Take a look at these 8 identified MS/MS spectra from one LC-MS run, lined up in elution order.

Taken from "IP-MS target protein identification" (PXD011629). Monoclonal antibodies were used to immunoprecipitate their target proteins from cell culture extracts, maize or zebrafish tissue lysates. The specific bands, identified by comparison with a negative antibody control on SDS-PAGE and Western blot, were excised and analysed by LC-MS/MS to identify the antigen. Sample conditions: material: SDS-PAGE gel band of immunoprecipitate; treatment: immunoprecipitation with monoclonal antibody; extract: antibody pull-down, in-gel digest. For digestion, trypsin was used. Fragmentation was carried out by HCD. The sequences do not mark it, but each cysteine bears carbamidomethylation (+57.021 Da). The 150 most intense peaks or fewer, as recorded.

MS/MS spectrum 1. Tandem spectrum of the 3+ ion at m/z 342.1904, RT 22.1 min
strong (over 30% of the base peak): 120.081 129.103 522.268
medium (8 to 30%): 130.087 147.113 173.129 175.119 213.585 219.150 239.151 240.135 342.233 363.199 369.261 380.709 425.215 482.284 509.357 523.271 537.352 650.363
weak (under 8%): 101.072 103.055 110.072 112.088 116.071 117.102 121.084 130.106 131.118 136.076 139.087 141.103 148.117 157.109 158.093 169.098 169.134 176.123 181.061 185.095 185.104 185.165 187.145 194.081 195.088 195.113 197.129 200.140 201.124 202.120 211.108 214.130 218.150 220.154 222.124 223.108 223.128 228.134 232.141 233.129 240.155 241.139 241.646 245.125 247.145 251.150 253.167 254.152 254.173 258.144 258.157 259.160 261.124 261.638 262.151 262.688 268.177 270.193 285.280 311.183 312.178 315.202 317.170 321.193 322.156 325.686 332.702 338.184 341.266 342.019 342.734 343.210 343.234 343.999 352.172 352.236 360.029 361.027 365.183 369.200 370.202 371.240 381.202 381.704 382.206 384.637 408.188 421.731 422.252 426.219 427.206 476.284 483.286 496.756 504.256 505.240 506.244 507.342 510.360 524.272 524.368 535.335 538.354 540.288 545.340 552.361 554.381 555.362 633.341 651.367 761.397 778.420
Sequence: FVQKPYSR [firm]
Monoisotopic mass: 1023.5502 Da
Matched peaks: 101.072 imm(Q); 112.088 imm(R-NH3); 120.081 imm(F); 121.084 imm(F) isotope; 136.076 imm(Y); 157.109 y(1)-H2O; 158.093 y(1)-NH3; 175.119 y(1); 176.123 y(1) isotope; 200.140 internal-VQ-CO; 219.150 a(2); 220.154 a(2) isotope; 228.134 internal-VQ; 233.129 internal-PY-CO; 245.125 y(2)-NH3; 247.145 b(2); 261.124 internal-PY; 261.638 y(4)++; 262.151 y(2); 317.170 y(5)-NH3++; 325.686 y(5)++; 380.709 y(6)-H2O++; 381.202 y(6)-NH3++; 381.704 y(6)-NH3++ isotope; 382.206 y(6)-NH3++ 2nd isotope; 408.188 y(3)-NH3; 425.215 y(3); 426.219 y(3) isotope; 504.256 y(4)-H2O; 505.240 y(4)-NH3; 506.244 y(4)-NH3 isotope; 522.268 y(4); 523.271 y(4) isotope; 524.272 y(4) 2nd isotope; 633.341 y(5)-NH3; 650.363 y(5); 651.367 y(5) isotope; 761.397 y(6)-NH3; 778.420 y(6)

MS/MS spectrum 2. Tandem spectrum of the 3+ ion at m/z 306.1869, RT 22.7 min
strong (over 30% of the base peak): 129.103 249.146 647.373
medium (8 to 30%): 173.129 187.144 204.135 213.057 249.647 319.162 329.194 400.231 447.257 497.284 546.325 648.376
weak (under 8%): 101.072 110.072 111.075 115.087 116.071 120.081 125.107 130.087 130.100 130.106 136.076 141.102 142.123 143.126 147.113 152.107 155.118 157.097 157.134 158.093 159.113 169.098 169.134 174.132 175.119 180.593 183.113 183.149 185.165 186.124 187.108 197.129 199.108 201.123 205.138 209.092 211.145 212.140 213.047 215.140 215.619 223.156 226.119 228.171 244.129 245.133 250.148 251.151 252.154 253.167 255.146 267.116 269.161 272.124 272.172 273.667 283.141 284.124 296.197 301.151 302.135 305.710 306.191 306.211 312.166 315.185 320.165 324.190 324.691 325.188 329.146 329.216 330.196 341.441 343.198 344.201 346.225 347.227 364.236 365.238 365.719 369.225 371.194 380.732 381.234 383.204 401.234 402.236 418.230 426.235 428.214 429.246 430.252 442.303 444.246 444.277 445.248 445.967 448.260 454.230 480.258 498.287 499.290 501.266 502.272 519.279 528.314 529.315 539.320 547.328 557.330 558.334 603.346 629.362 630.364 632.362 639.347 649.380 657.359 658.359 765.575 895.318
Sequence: GVITVKDGK [firm]
Monoisotopic mass: 915.5389 Da
Matched peaks: 129.103 a(2); 130.087 y(1)-NH3; 130.106 a(2) isotope; 147.113 y(1); 157.097 b(2); 173.129 internal-TV-CO; 174.132 internal-TV-CO isotope; 183.113 internal-TV-H2O; 186.124 y(2)-H2O; 187.108 y(2)-NH3; 187.144 internal-IT-CO; 197.129 internal-IT-H2O; 201.123 internal-TV; 204.135 y(2); 205.138 y(2) isotope; 215.140 internal-IT; 215.619 y(4)-NH3++; 228.171 internal-VK; 244.129 internal-KD; 245.133 internal-KD isotope; 273.667 y(5)++; 301.151 y(3)-H2O; 302.135 y(3)-NH3; 315.185 y(6)-H2O++; 319.162 y(3); 320.165 y(3) isotope; 324.190 y(6)++; 324.691 y(6)++ isotope; 329.216 internal-TVK; 343.198 internal-VKD; 344.201 internal-VKD isotope; 380.732 y(7)++; 381.234 y(7)++ isotope; 429.246 y(4)-H2O; 430.252 y(4)-H2O isotope; 442.303 internal-ITVK; 444.246 internal-TVKD; 445.248 internal-TVKD isotope; 447.257 y(4); 448.260 y(4) isotope; 528.314 y(5)-H2O; 529.315 y(5)-H2O isotope; 546.325 y(5); 547.328 y(5) isotope; 629.362 y(6)-H2O; 630.364 y(6)-H2O isotope; 647.373 y(6); 648.376 y(6) isotope; 649.380 y(6) 2nd isotope

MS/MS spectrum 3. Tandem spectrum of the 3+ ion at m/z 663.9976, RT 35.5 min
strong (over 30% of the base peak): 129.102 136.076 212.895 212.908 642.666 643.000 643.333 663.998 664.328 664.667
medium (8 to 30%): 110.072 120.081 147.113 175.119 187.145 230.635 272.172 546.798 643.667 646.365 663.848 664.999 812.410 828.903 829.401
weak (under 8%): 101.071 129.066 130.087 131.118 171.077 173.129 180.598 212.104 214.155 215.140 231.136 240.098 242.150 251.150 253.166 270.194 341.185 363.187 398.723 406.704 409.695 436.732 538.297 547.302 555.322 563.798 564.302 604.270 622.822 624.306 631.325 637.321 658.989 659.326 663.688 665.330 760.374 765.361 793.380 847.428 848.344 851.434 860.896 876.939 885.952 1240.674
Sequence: LRHFEELETIM(ox)DRER [good]
Monoisotopic mass: 1988.9738 Da
Matched peaks: 110.072 imm(H); 120.081 imm(F); 175.119 y(1); 230.635 y(3)++; 231.136 y(3)++ isotope; 253.166 b(2)-NH3; 270.194 b(2); 406.704 b(6)++; 409.695 y(6)-NH3++; 642.666 prec-CH4SO+++; 643.000 prec-CH4SO+++ isotope; 643.333 prec-CH4SO+++ 2nd isotope; 643.667 prec-CH4SO+++ 3rd isotope; 663.998 prec+++; 664.328 prec+++ isotope; 664.667 prec+++ 2nd isotope; 664.999 prec+++ 3rd isotope; 812.410 b(6); 828.903 y(13)-CH4SO++; 829.401 y(13)-CH4SO++ isotope; 860.896 y(13)++

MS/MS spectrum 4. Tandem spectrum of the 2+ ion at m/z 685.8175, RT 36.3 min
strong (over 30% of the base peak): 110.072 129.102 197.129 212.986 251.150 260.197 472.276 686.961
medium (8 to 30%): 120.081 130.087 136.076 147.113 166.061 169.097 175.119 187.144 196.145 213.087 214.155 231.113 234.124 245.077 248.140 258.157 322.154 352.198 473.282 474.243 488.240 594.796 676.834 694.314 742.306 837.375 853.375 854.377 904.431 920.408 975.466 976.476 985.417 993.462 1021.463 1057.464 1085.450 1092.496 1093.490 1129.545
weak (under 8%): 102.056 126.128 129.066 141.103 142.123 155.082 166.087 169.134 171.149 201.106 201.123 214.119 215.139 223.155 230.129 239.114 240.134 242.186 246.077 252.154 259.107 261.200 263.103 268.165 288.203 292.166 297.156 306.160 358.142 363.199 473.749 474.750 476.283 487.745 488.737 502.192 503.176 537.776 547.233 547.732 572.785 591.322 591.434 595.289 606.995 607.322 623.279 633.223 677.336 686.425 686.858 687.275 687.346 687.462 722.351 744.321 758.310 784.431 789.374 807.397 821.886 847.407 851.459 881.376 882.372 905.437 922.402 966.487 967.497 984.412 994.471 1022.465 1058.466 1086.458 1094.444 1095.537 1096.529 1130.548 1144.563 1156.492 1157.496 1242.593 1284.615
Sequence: ITATM(ox)DDMLSTR [good]
Monoisotopic mass: 1369.6218 Da
Matched peaks: 175.119 y(1); 187.144 a(2); 197.129 b(2)-H2O; 215.139 b(2); 258.157 y(2)-H2O; 268.165 b(3)-H2O; 363.199 y(3); 476.283 y(4); 607.322 y(5); 722.351 y(6); 837.375 y(7); 920.408 y(8)-CH4SO; 984.412 y(8); 1021.463 y(9)-CH4SO; 1022.465 y(9)-CH4SO isotope; 1085.450 y(9); 1086.458 y(9) isotope; 1092.496 y(10)-CH4SO; 1093.490 y(10)-CH4SO isotope; 1156.492 y(10); 1157.496 y(10) isotope
Another precursor seems to contribute: QFEDELHPDLK, charge 2, m/z 685.83; its peaks: 147.113 y(1); 260.197 y(2); 472.276 y(4); 851.459 y(7); 966.487 y(8); 1095.537 y(9); 1242.593 y(10)

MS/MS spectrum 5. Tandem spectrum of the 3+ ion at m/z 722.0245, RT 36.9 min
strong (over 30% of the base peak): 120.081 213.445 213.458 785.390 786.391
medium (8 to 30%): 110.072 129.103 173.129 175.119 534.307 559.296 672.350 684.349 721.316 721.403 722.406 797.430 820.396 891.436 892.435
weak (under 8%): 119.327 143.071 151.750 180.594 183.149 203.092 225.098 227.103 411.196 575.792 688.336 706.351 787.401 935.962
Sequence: FQHSLAITNNFANGDKQMK [good]
Monoisotopic mass: 2163.0531 Da
Matched peaks: 110.072 imm(H); 120.081 imm(F); 129.103 y(1)-H2O; 534.307 y(4); 684.349 b(6); 688.336 y(6)-H2O; 706.351 y(6); 797.430 b(7); 820.396 y(7); 891.436 y(8); 892.435 y(8) isotope; 935.962 y(17)-H2O++

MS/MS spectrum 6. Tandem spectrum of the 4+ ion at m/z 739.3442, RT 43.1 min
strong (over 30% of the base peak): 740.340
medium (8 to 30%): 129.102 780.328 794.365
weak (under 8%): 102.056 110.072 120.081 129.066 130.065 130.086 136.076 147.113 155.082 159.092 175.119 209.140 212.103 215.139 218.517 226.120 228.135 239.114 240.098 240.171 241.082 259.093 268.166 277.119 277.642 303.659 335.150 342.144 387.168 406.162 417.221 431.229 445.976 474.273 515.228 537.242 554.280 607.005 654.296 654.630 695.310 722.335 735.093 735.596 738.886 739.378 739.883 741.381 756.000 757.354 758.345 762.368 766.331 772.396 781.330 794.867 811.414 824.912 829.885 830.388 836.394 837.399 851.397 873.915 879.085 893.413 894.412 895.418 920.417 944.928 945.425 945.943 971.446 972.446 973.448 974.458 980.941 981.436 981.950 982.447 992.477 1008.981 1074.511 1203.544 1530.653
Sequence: QQFEELYKTEAPTWETHGNLM(ox)TER [good]
Monoisotopic mass: 2953.3552 Da
Matched peaks: 102.056 imm(E); 110.072 imm(H); 120.081 imm(F); 136.076 imm(Y); 159.092 imm(W); 175.119 y(1); 239.114 b(2)-H2O; 240.098 b(2)-NH3; 387.168 b(3)-NH3; 406.162 internal-FEE; 515.228 b(4)-H2O; 695.310 y(11)++; 735.093 prec-NH3++++; 757.354 b(6)-H2O; 758.345 b(6)-NH3; 762.368 y(13)-CH4SO++; 772.396 y(7)-CH4SO; 794.365 y(13)++; 794.867 y(13)++ isotope; 829.885 y(14)++; 830.388 y(14)++ isotope; 836.394 y(7); 837.399 y(7) isotope; 920.417 b(7)-H2O; 944.928 y(16)++; 945.425 y(16)++ isotope; 973.448 y(8); 974.458 y(8) isotope; 1008.981 y(17)++; 1074.511 y(9); 1203.544 y(10)

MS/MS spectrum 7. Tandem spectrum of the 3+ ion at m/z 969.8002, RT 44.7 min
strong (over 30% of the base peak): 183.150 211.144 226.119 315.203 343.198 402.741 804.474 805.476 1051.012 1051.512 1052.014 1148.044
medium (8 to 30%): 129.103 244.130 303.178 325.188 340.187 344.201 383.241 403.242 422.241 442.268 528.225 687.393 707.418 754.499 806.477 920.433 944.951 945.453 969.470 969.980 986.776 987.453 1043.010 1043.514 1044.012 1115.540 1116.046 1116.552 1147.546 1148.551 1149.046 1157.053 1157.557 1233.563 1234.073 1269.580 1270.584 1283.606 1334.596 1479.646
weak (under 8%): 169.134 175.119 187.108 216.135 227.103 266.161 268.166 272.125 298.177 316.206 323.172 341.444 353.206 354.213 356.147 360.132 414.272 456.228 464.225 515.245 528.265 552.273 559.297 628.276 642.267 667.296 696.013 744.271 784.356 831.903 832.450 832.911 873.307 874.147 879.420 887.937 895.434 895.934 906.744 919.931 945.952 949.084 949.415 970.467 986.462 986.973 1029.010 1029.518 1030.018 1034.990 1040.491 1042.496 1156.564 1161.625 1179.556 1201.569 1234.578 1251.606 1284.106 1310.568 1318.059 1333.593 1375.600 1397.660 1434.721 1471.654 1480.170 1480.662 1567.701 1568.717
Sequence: VSGVVGDPQMVLSAPHPGLSEAHNPAGHM(ox) [good]
Monoisotopic mass: 2906.3803 Da
Matched peaks: 187.108 b(2); 216.135 a(3); 226.119 b(3)-H2O; 244.130 b(3); 268.166 internal-PGL; 272.125 internal-VGD; 315.203 a(4); 316.206 a(4) isotope; 325.188 b(4)-H2O; 343.198 b(4); 344.201 internal-MVL; 360.132 y(3); 414.272 a(5); 442.268 b(5); 456.228 internal-PQMV; 464.225 y(5)-CH4SO; 528.225 y(5); 642.267 y(6); 667.296 y(13)++; 784.356 y(15)++; 887.937 y(18)-CH4SO++; 919.931 y(18)++; 1034.990 y(20)++; 1115.540 y(22)-CH4SO++; 1116.046 y(22)-CH4SO++ isotope; 1116.552 y(22)-CH4SO++ 2nd isotope; 1147.546 y(22)++; 1148.044 y(22)++ isotope; 1148.551 y(22)++ 2nd isotope; 1149.046 y(22)++ 3rd isotope; 1201.569 y(24)-CH4SO++; 1233.563 y(24)++; 1234.073 y(24)++ isotope; 1234.578 y(24)++ 2nd isotope; 1333.593 y(13); 1567.701 y(15); 1568.717 y(15) isotope
Another precursor seems to contribute: LPLGGWAEDGQSASRHPEPVPEEGSEDELPPQVHKV, charge 4, m/z 969.22; its peaks: 211.144 b(2); 383.241 y(3); 707.418 y(6); 804.474 y(7); 1161.625 y(10); 1434.721 y(13)

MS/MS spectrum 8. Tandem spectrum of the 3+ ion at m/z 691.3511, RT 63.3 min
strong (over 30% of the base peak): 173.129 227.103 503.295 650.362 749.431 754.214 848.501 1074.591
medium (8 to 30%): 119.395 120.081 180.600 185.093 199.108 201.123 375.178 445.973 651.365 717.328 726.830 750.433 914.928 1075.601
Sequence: SISMTTFTEPEVVFLQSR [good]
Monoisotopic mass: 2071.0296 Da
Matched peaks: 120.081 imm(F); 173.129 a(2); 199.108 internal-EP-CO; 201.123 b(2); 227.103 internal-EP; 503.295 y(4); 650.362 y(5); 651.365 y(5) isotope; 749.431 y(6); 750.433 y(6) isotope; 848.501 y(7); 1074.591 y(9); 1075.601 y(9) isotope